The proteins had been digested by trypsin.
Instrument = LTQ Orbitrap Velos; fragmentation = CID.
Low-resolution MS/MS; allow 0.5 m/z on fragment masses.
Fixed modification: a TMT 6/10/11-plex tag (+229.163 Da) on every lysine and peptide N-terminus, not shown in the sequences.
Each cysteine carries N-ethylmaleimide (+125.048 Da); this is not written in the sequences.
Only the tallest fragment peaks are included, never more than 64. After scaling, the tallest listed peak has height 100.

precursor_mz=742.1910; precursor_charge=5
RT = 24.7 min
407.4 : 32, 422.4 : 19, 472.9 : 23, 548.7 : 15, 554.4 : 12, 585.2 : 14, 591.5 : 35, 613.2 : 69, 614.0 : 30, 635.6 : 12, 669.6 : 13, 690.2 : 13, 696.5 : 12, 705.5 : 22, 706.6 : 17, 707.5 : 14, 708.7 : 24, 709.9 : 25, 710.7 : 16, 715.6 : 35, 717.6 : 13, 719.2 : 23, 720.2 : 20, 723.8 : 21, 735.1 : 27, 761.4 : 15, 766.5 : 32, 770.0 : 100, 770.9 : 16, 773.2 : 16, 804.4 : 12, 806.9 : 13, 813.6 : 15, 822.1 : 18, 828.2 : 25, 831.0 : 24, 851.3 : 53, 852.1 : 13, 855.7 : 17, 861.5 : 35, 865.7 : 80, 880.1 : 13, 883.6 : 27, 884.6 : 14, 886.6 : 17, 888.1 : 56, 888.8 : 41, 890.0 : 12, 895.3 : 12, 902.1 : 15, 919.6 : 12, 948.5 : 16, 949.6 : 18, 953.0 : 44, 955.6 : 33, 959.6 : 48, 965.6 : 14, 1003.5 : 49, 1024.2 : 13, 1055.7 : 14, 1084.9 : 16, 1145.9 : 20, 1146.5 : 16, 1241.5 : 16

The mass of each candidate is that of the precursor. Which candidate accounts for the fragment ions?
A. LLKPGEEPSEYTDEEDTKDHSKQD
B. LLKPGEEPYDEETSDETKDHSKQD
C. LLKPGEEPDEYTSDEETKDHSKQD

Chosen: A (LLKPGEEPSEYTDEEDTKDHSKQD).

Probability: 99%
Annotation: b3^2 407.4 | y5^2 422.4 | b7^2 613.2 | y13^3 669.6 | b9^2 705.5 | y14^3 723.8 | y9^2 766.5 | b10^2 770.0 | b3 813.6 | y17^3 828.2 | y10^2 831.0 | b11^2 851.3 | b12^2 902.1 | y12^2 953.0 | b19^3 955.6 | b13^2 959.6 | y13^2 1003.5 | b14^2 1024.2 | y14^2 or y22^3 1084.9 | y17^2 1241.5